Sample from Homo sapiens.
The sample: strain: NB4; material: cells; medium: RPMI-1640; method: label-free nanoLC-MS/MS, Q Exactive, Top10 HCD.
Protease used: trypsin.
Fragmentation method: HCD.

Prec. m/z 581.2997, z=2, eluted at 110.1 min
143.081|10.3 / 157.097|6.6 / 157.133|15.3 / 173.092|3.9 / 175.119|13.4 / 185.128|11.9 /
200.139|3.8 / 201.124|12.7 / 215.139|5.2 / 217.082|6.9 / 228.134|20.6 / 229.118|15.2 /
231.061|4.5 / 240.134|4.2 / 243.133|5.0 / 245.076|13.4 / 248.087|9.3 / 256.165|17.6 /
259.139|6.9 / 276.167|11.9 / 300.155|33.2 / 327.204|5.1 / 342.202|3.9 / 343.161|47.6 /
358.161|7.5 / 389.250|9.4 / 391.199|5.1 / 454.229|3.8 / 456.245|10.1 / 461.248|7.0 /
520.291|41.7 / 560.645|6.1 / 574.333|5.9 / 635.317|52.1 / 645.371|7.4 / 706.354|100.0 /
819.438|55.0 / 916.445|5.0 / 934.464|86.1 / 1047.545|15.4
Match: [Carbamyl]-ALDLADMITR (0.99)
Chemical formula: C48H84N14O17S; Monoisotopic mass: 1160.5860 Da; Cleavages seen: 9 of 9; From protein: DNA ligase 3 (LIG3, P49916); Location: 639-648; Taxon: Homo sapiens
What each peak is:
143.081|10.3 [n/a] / 157.097|6.6 [n/a] / 157.133|15.3 [int LA-CO] / 173.092|3.9 [n/a] / 175.119|13.4 [y1] / 185.128|11.9 [int LA] /
200.139|3.8 [a2] / 201.124|12.7 [int LD-CO] / 215.139|5.2 [int IT] / 217.082|6.9 [n/a] / 228.134|20.6 [b2] / 229.118|15.2 [int LD] /
231.061|4.5 [n/a] / 240.134|4.2 [n/a] / 243.133|5.0 [n/a] / 245.076|13.4 [n/a] / 248.087|9.3 [n/a] / 256.165|17.6 [n/a] /
259.139|6.9 [y2-NH3] / 276.167|11.9 [y2] / 300.155|33.2 [int DLA] / 327.204|5.1 [n/a] / 342.202|3.9 [int LDL] / 343.161|47.6 [b3] /
358.161|7.5 [n/a] / 389.250|9.4 [y3] / 391.199|5.1 [n/a] / 454.229|3.8 [n/a] / 456.245|10.1 [b4] / 461.248|7.0 [n/a] /
520.291|41.7 [y4] / 560.645|6.1 [n/a] / 574.333|5.9 [n/a] / 635.317|52.1 [y5] / 645.371|7.4 [n/a] / 706.354|100.0 [y6] /
819.438|55.0 [y7] / 916.445|5.0 [n/a] / 934.464|86.1 [y8] / 1047.545|15.4 [y9]